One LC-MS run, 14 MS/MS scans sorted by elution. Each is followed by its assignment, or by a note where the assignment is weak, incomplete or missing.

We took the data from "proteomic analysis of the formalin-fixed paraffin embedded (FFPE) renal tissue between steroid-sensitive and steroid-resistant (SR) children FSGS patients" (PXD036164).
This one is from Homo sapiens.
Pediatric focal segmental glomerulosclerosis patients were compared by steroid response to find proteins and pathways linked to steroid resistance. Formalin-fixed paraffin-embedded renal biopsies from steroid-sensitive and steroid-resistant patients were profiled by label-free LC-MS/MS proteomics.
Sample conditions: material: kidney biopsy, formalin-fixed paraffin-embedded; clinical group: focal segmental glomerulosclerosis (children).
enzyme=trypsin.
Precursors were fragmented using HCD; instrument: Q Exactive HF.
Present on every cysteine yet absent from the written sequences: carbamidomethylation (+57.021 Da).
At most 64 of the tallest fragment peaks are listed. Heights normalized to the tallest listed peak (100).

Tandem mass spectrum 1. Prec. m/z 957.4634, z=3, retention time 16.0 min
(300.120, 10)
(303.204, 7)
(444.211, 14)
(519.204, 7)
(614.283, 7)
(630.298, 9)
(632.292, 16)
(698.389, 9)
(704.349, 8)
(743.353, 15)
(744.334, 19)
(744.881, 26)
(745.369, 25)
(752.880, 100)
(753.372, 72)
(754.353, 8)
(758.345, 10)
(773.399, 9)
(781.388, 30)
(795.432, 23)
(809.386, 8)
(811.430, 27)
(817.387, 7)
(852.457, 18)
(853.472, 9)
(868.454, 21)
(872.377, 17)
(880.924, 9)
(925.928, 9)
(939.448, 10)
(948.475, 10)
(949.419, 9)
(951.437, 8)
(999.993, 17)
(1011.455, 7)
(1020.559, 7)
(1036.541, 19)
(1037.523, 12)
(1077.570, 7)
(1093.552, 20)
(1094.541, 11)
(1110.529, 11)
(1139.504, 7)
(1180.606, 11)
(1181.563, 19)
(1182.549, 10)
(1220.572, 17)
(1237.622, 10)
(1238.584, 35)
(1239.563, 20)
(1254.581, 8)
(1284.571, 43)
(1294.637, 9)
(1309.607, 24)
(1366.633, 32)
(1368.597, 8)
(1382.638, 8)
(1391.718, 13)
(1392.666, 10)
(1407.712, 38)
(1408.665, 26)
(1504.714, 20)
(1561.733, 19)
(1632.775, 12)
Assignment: GAP(+15.99)GEKGEGGP(+15.99)P(+15.99)GVAGPP(+15.99)GGSGPAGP(+15.99)P(+15.99)GPQGVK
Match probability: 20%
Runners-up: GAP(+15.99)GEKGEGGP(+15.99)P(+15.99)GVAGPP(+15.99)GGSGP(+15.99)AGPP(+15.99)GPQGVK, probability 10%
Positional isomers that this scan does not fully resolve.
Labelled peaks under the best match:
300.120  P(+15.99)GE internal
303.204  y3
444.211  EKGE internal
614.283  P(+15.99)GEKGE internal
698.389  y7
704.349  y16^2
752.880  y17^2
781.388  y18^2
811.430  y8
817.387  b19^2
868.454  y9
951.437  prec-H2O^3
1036.541  y11
1093.552  y12
1139.504  b13
1180.606  y13
1220.572  b29^2
1237.622  y14
1238.584  b14
1284.571  b30^2
1294.637  y15
1309.607  b15
1366.633  b16
1407.712  y16
1504.714  y17
1561.733  y18
1632.775  y19

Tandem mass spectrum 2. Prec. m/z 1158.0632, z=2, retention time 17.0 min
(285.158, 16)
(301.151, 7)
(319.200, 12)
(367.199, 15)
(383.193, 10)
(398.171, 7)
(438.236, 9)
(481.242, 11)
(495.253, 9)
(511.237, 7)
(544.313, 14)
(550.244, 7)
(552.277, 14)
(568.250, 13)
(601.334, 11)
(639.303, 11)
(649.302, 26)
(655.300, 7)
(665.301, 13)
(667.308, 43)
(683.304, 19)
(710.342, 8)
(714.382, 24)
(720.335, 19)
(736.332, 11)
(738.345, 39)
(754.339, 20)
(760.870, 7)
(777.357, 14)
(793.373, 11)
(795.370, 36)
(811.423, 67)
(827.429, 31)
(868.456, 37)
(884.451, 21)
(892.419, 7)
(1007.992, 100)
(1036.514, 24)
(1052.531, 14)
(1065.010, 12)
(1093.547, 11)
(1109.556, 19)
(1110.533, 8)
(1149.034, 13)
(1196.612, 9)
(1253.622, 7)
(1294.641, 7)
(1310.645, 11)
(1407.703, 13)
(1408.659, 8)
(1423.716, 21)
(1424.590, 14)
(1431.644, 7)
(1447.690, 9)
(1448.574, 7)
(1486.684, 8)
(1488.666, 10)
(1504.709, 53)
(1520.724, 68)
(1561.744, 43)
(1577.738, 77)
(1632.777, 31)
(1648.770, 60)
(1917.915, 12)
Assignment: GEGGPP(+15.99)GVAGPP(+15.99)GGSGPAGP(+15.99)P(+15.99)GP(+15.99)QGVK
Match probability: 50%
Runners-up: GEGGPP(+15.99)GVAGPP(+15.99)GGSGP(+15.99)AGPP(+15.99)GP(+15.99)QGVK, probability 15%; GEGGPP(+15.99)GVAGP(+15.99)PGGSGPAGP(+15.99)P(+15.99)GP(+15.99)QGVK, probability 5%
Positional isomers that this scan does not fully resolve.
Labelled peaks under the best match:
285.158  QGV internal
367.199  PP(+15.99)GV internal
398.171  b5
438.236  PP(+15.99)GVA internal
544.313  y5
601.334  y6
649.302  b8-H2O
667.308  b8
714.382  y7
720.335  b9-H2O
738.345  b9
760.870  y17^2
777.357  b10-H2O
795.370  b10
827.429  y8
884.451  y9
892.419  b11
1007.992  y23^2
1036.514  y24^2
1052.531  y11
1065.010  y25^2
1109.556  y12
1149.034  prec-H2O^2
1196.612  y13
1253.622  y14
1310.645  y15
1431.644  b18
1488.666  b19
1520.724  y17
1577.738  y18
1648.770  y19
1917.915  y22

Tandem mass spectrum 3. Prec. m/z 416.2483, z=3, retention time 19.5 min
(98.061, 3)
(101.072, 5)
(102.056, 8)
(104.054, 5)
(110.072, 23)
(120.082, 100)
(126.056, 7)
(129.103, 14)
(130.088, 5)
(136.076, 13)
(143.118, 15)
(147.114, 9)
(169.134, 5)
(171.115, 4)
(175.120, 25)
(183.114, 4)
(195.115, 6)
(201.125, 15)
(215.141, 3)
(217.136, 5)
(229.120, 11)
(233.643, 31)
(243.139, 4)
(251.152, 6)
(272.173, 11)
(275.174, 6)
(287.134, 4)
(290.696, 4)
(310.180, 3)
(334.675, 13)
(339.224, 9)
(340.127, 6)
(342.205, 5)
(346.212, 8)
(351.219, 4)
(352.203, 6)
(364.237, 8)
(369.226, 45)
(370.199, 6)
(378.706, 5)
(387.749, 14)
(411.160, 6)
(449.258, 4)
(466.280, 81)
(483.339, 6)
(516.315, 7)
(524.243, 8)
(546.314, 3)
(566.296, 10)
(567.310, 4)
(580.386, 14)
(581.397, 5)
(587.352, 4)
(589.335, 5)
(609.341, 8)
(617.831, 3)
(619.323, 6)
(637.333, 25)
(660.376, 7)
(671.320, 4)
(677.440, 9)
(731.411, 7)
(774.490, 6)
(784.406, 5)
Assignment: VEIMPPPPK(+14.02)PK
Match probability: 40%
Labelled peaks:
102.056  imm(E)
104.054  imm(M)
129.103  y1-H2O
130.088  y1-NH3
147.114  y1
201.125  a2
229.120  b2
290.696  y5^2
339.224  y6^2
342.205  b3
387.749  y7^2
580.386  y5
677.440  y6
774.490  y7

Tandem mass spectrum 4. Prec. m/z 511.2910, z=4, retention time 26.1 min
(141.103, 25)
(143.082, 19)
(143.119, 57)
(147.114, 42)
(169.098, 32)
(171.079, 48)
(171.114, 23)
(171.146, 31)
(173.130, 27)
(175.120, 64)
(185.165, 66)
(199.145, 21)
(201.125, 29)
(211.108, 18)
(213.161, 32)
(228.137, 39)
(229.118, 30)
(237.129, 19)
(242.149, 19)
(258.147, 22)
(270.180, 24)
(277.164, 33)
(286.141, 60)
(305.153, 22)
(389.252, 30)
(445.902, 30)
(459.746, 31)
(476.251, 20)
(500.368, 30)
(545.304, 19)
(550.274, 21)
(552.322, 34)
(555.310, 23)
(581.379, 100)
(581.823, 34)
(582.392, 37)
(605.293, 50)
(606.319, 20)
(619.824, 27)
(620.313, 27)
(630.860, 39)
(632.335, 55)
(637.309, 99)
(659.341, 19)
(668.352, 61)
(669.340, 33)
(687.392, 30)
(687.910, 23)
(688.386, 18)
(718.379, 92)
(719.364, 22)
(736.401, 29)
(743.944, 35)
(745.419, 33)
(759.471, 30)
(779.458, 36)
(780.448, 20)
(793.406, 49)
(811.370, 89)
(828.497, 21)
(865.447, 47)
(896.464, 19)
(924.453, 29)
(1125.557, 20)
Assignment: VQCPALIVHGEK(+14.02)DPLVPR
Match probability: 25%
Runners-up: VQCPALIVHGE(+14.02)KDPLVPR, probability 10%; VQCPALIVHGEKD(+14.02)PLVPR, probability 5%
Positional isomers that this scan does not fully resolve.
Labelled peaks under the best match:
175.120  y1
211.108  b2-NH3
228.137  b2
552.322  y15^3
581.379  y5
630.860  y11^2
669.340  b6
687.392  y12^2
743.944  y13^2
779.458  y14^2

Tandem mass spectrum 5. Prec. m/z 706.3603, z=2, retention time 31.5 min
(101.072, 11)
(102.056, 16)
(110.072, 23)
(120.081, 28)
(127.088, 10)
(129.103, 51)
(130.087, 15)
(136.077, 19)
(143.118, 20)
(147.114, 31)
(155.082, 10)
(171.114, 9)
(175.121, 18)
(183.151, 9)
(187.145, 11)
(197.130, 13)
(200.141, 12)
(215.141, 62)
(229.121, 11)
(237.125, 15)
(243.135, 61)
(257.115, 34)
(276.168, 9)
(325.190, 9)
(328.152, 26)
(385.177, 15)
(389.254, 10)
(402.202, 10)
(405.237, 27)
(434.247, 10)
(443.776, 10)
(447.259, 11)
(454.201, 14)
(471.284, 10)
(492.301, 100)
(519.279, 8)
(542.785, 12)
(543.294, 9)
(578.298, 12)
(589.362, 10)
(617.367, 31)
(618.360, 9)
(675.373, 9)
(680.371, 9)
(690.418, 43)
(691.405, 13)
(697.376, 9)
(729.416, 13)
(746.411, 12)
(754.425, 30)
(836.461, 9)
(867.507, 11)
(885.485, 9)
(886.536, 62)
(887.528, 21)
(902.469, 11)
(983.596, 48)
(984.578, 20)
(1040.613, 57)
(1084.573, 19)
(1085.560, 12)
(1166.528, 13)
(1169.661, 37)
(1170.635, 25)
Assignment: (+27.99)-DLAGCIHGLSNVK
Match probability: 75%
Labelled peaks:
110.072  imm(H)
129.103  y1-H2O
130.087  y1-NH3
147.114  y1
229.121  a2
257.115  b2
328.152  b3
385.177  b4
447.259  y4
542.785  y10^2
578.298  y11^2
617.367  y6
754.425  y7
867.507  y8
1084.573  y10
1166.528  b11

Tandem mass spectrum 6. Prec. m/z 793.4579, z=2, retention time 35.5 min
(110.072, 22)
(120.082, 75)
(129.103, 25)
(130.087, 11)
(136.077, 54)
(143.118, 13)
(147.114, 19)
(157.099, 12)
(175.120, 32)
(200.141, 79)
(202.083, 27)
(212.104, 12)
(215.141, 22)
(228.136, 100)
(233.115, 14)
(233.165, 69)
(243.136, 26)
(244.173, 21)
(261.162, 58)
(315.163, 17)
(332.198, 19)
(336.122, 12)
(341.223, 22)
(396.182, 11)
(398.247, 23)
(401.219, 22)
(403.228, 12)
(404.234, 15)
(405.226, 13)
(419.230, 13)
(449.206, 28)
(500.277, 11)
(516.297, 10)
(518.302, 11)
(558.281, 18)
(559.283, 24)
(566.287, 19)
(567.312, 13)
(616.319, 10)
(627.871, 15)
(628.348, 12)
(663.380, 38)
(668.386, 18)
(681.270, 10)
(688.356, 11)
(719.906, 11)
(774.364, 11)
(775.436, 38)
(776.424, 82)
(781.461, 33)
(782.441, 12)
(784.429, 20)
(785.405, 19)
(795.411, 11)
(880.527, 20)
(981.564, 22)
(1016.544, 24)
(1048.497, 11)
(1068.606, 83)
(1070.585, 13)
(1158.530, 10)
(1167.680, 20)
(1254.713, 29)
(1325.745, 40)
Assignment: FLASVSTVLTSK(+14.02)YR
Match probability: 85%
PTMs: methylation on K12 | Share of listed intensity explained: 40% | From protein: Hemoglobin subunit alpha (HBA1, P69905)
Labelled peaks:
120.082  imm(F)
136.077  imm(Y)
175.120  y1
215.141  LT internal
233.165  a2
261.162  b2
332.198  b3
401.219  b4-H2O
419.230  b4
518.302  b5
663.380  y12^2
781.461  y6
880.527  y7
981.564  y8
1068.606  y9
1167.680  y10
1254.713  y11
1325.745  y12

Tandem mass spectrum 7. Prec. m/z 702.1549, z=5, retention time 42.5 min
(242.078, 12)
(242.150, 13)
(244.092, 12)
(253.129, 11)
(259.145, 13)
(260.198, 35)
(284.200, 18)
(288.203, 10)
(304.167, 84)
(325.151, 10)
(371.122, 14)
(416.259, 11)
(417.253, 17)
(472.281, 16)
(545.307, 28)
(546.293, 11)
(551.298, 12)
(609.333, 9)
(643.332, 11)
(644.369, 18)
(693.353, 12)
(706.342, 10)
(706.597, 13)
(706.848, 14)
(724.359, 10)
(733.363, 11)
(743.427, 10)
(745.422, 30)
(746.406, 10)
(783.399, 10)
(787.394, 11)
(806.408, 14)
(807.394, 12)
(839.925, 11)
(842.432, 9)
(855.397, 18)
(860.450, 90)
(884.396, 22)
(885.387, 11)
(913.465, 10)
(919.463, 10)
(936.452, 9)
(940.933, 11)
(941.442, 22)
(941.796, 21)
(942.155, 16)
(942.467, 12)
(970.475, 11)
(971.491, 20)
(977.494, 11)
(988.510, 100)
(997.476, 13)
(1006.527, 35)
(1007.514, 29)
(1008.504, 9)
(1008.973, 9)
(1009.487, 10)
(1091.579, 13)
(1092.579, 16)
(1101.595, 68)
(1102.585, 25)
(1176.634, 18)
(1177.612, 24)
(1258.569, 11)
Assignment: LLQDSGAPD(-18.01)GTLNIIHGQHEAVNFICDHPDIK
Match probability: 15%
Runners-up: LLQD(-18.01)SGAPDGTLNIIHGQHEAVNFICDHPDIK, probability 15%
Positional isomers that this scan does not fully resolve.
Labelled peaks under the best match:
260.198  y2
472.281  y4
609.333  y5
706.342  y6-H2O
724.359  y6
884.396  y7
936.452  b10
941.442  y25^3
997.476  y8
1008.973  y17^2
1258.569  y10

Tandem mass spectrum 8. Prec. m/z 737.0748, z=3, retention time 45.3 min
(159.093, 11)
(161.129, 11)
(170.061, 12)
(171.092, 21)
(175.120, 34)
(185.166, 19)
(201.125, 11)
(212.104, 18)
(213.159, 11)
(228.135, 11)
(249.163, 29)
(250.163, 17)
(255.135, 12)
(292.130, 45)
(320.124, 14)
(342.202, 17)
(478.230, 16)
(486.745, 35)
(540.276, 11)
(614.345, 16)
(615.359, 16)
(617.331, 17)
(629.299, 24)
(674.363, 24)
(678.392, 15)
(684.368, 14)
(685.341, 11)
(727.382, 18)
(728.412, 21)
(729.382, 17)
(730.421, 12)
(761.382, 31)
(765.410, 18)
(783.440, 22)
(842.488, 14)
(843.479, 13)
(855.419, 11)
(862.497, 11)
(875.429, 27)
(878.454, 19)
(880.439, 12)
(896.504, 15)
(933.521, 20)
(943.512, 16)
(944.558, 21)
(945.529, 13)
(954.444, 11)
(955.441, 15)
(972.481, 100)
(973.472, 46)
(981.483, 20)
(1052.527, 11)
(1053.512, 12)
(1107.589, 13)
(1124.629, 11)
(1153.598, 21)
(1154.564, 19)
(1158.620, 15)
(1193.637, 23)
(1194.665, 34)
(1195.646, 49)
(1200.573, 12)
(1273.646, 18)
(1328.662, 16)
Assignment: LVGQGASAVLLDLPNSGGEAQAK(+14.02)
Match probability: 25%
Runners-up: LVGQGASAVLLDLPNSGGE(+14.02)AQAK, probability 15%
Positional isomers that this scan does not fully resolve.
Labelled peaks under the best match:
161.129  y1
185.166  a2
213.159  b2
342.202  LLD internal
478.230  y10-NH3^2
486.745  y10^2
617.331  y6
684.368  b8
761.382  y8
783.440  b9
875.429  y9
896.504  b10
955.441  y10-NH3
972.481  y10
1107.589  b12-NH3
1124.629  b12
1200.573  y12

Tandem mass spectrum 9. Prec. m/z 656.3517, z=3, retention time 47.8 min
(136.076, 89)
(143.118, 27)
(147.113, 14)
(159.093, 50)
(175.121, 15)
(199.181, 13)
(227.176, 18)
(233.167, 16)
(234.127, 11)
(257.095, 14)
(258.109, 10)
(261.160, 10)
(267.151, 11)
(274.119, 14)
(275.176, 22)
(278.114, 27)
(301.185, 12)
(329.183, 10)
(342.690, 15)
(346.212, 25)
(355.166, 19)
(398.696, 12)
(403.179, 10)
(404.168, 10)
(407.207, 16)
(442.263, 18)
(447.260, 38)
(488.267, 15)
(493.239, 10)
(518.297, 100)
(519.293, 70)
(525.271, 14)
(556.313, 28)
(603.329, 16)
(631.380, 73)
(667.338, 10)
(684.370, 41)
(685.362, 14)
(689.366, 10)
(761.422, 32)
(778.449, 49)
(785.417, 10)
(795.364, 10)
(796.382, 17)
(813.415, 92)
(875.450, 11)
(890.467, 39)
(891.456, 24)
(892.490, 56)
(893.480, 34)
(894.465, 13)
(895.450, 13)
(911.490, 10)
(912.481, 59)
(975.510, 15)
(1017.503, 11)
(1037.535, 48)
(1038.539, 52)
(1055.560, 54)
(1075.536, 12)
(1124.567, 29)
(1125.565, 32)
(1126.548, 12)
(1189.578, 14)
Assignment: AK(+14.02)DINQEVYNFLATAGAK
Match probability: 70%
Runners-up: AKD(+14.02)INQEVYNFLATAGAK, probability 20%
Positional isomers that this scan does not fully resolve.
From protein: Aconitate hydratase, mitochondrial (ACO2, Q99798)
Labelled peaks under the best match:
136.076  imm(Y)
147.113  y1
233.167  FL-CO internal
258.109  QE internal
261.160  FL internal
275.176  y3
278.114  YN internal
301.185  a3
329.183  b3
342.690  b6^2
346.212  y4
398.696  b7-NH3^2
407.207  b7^2
442.263  b4
447.260  y5
518.297  y6
556.313  b5
631.380  y7
667.338  b6-NH3
684.370  b6
761.422  y8-NH3
778.449  y8
785.417  a7
796.382  b7-NH3
813.415  b7
875.450  b16^2
892.490  y9
894.465  b8-H2O
895.450  b8-NH3
912.481  b8
1037.535  y10-H2O
1038.539  y10-NH3
1055.560  y10
1075.536  b9
1189.578  b10

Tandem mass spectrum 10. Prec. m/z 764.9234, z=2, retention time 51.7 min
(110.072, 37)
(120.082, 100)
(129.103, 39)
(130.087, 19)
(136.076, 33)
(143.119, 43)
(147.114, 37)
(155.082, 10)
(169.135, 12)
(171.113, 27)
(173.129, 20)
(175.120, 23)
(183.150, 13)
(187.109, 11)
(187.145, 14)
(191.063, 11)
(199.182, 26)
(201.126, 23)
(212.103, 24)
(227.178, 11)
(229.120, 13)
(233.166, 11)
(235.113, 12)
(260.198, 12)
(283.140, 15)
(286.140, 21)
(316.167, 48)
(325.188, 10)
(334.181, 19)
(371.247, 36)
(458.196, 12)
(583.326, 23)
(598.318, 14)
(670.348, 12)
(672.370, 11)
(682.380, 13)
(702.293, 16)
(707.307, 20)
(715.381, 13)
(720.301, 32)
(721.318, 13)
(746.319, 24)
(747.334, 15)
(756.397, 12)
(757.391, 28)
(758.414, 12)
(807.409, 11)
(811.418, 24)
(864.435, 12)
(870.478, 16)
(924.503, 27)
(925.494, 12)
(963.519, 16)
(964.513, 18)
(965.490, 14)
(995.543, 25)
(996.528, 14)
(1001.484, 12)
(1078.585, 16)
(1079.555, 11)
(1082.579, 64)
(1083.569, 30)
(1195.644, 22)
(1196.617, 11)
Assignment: VSFLSALEEYTK(+14.02)K
Match probability: 65%
Runners-up: VSFLSALEE(+14.02)YTKK, probability 25%
Positional isomers that this scan does not fully resolve.
From protein: Apolipoprotein A-I (APOA1, P02647)
Labelled peaks under the best match:
120.082  imm(F)
129.103  y1-H2O
130.087  y1-NH3
136.076  imm(Y)
147.114  y1
187.109  b2
316.167  b3-H2O
334.181  b3
682.380  y5
715.381  y12^2
756.397  prec-NH3^2
811.418  y6
924.503  y7
995.543  y8
1082.579  y9
1195.644  y10

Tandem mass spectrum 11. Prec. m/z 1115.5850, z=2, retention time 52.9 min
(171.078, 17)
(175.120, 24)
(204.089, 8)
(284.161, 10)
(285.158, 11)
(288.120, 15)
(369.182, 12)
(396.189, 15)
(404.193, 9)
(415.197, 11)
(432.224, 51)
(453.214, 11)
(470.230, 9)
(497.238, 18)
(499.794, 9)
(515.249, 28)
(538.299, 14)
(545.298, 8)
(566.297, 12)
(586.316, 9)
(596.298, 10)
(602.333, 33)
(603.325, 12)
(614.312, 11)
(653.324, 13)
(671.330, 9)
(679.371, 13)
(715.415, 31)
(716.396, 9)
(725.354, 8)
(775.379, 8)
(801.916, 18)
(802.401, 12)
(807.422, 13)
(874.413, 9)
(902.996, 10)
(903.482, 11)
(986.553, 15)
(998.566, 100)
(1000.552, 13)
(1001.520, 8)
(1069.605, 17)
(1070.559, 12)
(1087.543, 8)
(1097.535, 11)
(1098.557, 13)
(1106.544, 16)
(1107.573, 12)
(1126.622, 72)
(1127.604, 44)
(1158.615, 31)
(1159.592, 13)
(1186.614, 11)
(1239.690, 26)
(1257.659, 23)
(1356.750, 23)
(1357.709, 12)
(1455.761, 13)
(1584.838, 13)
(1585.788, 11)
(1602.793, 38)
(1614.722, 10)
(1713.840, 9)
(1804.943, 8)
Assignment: MSINAEEVVVGDLVEVK(+14.02)GGDR
Match probability: 30%
Runners-up: MSINAEEVVVGDLVE(+14.02)VKGGDR, probability 5%
Positional isomers that this scan does not fully resolve.
Labelled peaks under the best match:
175.120  y1
404.193  y4
874.413  b8
986.553  y9
1158.615  y11
1239.690  y12-H2O
1257.659  y12
1356.750  y13
1584.838  y15
1585.788  b15

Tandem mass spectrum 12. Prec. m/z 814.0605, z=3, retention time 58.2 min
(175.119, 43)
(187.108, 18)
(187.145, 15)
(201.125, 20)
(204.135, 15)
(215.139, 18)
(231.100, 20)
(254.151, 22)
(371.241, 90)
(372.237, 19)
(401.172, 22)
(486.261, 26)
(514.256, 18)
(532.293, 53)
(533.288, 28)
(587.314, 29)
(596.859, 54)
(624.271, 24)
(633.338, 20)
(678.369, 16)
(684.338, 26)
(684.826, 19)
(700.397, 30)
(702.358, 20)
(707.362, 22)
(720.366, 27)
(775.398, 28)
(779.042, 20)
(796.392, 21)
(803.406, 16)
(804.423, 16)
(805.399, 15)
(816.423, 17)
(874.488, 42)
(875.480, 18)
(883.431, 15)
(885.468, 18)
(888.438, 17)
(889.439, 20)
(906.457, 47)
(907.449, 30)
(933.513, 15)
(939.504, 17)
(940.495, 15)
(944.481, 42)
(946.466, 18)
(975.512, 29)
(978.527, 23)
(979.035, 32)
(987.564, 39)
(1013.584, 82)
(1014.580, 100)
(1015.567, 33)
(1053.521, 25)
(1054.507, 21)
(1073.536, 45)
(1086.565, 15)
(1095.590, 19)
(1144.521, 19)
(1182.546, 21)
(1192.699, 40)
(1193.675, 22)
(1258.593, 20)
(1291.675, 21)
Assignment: K(+14.02)ASAFNSWFENAEEDLTDPVR
Match probability: 80%
Labelled peaks:
175.119  y1
371.241  y3
486.261  y4
587.314  y5
633.338  b6
700.397  y6
702.358  b7-H2O
720.366  b7
888.438  b8-H2O
889.439  b8-H2O+i
906.457  b8
944.481  y8
1053.521  b9
1182.546  b10
1258.593  y11

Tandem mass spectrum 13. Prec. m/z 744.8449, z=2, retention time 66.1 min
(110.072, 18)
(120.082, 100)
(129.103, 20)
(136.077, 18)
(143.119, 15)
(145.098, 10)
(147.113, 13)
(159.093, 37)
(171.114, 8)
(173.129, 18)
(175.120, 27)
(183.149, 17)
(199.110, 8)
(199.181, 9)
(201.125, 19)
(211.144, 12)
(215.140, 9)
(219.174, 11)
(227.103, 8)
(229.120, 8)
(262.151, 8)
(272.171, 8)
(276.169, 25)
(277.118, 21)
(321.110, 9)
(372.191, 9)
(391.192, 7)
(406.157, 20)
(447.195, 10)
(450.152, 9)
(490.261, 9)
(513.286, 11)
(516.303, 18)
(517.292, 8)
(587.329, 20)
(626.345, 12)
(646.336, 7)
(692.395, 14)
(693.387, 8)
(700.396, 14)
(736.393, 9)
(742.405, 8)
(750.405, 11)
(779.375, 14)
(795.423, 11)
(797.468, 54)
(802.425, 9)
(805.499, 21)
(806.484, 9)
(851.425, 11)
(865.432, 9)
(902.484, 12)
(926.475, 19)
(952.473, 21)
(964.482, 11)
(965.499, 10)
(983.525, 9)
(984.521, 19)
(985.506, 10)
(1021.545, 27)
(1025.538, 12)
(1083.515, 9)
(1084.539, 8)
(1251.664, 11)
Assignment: (+27.99)-TFEMSDFIVDTR
Match probability: 85%
PTMs: formylation on the N-terminus | Share of listed intensity explained: 27% | From protein: Filamin-B (FLNB, O75369)
Labelled peaks:
120.082  imm(F)
175.120  y1
276.169  y2
277.118  b2
391.192  y3
406.157  b3
490.261  y4
750.405  y6
865.432  y7
952.473  y8
1083.515  y9

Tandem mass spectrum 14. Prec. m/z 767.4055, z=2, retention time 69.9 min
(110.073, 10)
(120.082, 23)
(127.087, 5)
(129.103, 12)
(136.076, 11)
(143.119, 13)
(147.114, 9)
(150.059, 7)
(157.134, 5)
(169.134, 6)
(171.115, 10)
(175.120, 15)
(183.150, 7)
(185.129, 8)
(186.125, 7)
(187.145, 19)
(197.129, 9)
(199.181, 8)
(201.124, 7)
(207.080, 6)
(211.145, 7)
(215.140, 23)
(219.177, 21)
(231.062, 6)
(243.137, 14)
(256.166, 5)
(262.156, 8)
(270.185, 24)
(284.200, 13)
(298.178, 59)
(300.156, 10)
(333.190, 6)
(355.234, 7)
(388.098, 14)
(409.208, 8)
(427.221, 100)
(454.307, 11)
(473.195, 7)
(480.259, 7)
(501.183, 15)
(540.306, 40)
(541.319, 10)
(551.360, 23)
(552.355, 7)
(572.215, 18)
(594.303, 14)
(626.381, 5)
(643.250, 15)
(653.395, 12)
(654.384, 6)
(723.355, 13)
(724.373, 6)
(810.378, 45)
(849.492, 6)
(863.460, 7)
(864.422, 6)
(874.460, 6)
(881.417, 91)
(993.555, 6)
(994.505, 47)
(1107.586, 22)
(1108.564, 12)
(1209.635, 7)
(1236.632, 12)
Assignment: (+27.99)-VGLELIASENFASR
Match probability: 90%
PTMs: formylation on the N-terminus | Share of listed intensity explained: 62% | From protein: Serine hydroxymethyltransferase, cytosolic (SHMT1, P34896)
Labelled peaks:
120.082  imm(F)
143.119  GL-CO internal
157.134  IA-CO internal
171.115  GL internal
175.120  y1
185.129  IA internal
215.140  LE-CO internal
243.137  LE internal
262.156  y2
270.185  a3
298.178  b3
300.156  GLE internal
333.190  y3
409.208  b4-H2O
427.221  b4
480.259  y4
540.306  b5
594.303  y5
653.395  b6
810.378  y7
881.417  y8
994.505  y9
1107.586  y10
1236.632  y11